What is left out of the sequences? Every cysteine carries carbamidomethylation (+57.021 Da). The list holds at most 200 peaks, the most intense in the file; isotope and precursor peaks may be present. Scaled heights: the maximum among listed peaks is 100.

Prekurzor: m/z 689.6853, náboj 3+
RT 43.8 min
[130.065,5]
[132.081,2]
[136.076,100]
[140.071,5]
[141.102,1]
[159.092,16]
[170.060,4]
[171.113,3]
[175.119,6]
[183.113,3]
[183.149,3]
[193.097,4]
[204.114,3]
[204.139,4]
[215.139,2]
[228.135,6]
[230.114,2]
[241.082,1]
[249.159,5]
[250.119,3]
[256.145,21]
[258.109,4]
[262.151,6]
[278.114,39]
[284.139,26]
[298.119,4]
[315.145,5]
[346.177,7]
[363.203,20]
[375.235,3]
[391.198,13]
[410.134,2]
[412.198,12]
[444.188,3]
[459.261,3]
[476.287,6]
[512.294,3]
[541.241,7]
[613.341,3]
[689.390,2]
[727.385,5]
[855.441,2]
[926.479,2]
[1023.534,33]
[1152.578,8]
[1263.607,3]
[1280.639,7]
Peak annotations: y1 +R at 175.12; y2 +S at 262.15; y3 +L at 375.24; y4 +H at 512.29; y5 +T at 613.34; y6 +N at 727.39; y7 +Q at 855.44; y8 +A at 926.48; y9 +P at 1023.53; y10 +E at 1152.58; y11 +Q at 1280.64; b3 +GGY at 278.11; b4 +I at 391.20; y11-NH3 at 1263.61; a3 at 250.12; a4 at 363.20; internal QE-CO at 230.11; internal PW-CO at 256.15; internal QE at 258.11; internal PW at 284.14; internal WQ at 315.15; internal PWQ at 412.20; internal WQE at 444.19; internal PWQE at 541.24; immonium Y at 136.08; immonium W at 159.09
Match: GGYILPWQEPAQNTHLSR (confident)
Molecular formula: C93H139N27O27
Theoretical neutral mass: 2066.0334 Da
Error: +0.3 ppm
Explained intensity: 82%
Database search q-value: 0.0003
Protein match: Maltase-glucoamylase (MGAM, A0A3Q2LDB5)
Position in protein: 1741-1758
Protein's organism: Equus caballus
Residues the ladder does not order: G1-Y3, L5-W7

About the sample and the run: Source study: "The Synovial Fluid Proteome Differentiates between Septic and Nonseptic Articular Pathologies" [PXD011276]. Organism(s): Equus caballus. The study profiles the equine synovial fluid proteome to find protein markers that separate septic from non-septic joint disease, and osteoarthritis from osteochondrosis. Synovial fluid from clinically diagnosed horses and from healthy abattoir joints was compared by label-free quantitative proteomics. The runs here cover the healthy, osteoarthritis and osteochondrosis groups. Conditions of this sample: material: synovial fluid; health: osteoarthritis; extract: ProteoMiner low-abundance protein enrichment, on-bead tryptic digest. The protein sample was treated with trypsin for digestion. Instrument used: Q Exactive.